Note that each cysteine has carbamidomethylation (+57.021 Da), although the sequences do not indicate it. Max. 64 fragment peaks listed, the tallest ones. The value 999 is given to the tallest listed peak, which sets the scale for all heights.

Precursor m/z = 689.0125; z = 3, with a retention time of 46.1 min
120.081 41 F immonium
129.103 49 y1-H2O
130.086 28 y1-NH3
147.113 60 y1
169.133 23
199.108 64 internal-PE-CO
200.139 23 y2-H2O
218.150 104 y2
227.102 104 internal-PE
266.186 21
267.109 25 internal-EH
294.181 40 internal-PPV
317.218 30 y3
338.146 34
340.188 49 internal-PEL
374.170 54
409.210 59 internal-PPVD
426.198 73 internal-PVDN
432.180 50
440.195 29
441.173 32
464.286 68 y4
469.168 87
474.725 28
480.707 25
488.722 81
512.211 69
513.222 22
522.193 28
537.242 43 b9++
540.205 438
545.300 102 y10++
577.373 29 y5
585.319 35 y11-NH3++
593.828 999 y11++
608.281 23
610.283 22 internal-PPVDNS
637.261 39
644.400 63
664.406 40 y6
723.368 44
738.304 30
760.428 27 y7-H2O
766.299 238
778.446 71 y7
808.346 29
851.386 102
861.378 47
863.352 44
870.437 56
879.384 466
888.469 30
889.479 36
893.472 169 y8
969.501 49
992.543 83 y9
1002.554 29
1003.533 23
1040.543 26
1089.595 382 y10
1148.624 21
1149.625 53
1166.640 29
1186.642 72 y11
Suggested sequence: (+42.01)-AEHCPELPPVDNSIFVAK (fairly confident, 90%)
Calculated mass: 2063.9986 Da
Intensity explained: 54%
Cleavages seen: 11 of 17
Organism: Homo sapiens
Observed mass: 2064.016 Da

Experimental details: The analysed material came from Homo sapiens. The peptide ions were fragmented by HCD.